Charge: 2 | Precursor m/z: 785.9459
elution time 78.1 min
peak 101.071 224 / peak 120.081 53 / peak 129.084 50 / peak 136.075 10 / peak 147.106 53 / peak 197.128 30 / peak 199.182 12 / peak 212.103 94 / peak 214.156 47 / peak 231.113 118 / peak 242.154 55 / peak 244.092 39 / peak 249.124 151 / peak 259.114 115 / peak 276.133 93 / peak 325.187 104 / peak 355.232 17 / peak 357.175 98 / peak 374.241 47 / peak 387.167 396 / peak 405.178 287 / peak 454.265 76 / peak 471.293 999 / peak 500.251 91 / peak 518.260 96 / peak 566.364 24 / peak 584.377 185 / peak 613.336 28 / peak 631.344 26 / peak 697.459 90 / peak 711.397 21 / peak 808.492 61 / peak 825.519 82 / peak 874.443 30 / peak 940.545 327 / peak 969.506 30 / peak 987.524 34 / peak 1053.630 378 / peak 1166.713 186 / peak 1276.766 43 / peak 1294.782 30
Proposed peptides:
* EFQIIDQLLPNLK (near certain, 99%)
Modifications: none | Elemental formula: C73H119N17O21 | Precursor error: +0.4 ppm | Matched intensity: 89% | Bond coverage: 9 of 12 | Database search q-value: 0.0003 | Stretches of unproven order: E1-F2, N11-K13
Peak annotations:
| m/z | ion |
|---|---|
| 374.241 | y3 |
| 471.293 | y4 |
| 584.377 | y5 |
| 697.459 | y6 |
| 825.519 | y7 |
| 940.545 | y8 |
| 1053.630 | y9 |
| 1166.713 | y10 |
| 1294.782 | y11 |
| 405.178 | b3 |
| 518.260 | b4 |
| 631.344 | b5 |
| 987.524 | b8 |
| 454.265 | y4-NH3 |
| 808.492 | y7-NH3 |
| 1276.766 | y11-H2O |
| 387.167 | b3-H2O |
| 500.251 | b4-H2O |
| 613.336 | b5-H2O |
| 969.506 | b8-H2O |
| 249.124 | a2 |
| 212.103 | internal PN |
| 244.092 | internal DQ |
| 276.133 | internal FQ |
| 325.187 | internal LPN |
| 355.232 | internal QII |
| 357.175 | internal IDQ |
| 101.071 | imm(Q) |
| 120.081 | imm(F) |

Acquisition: Digestion of the proteins employed trypsin.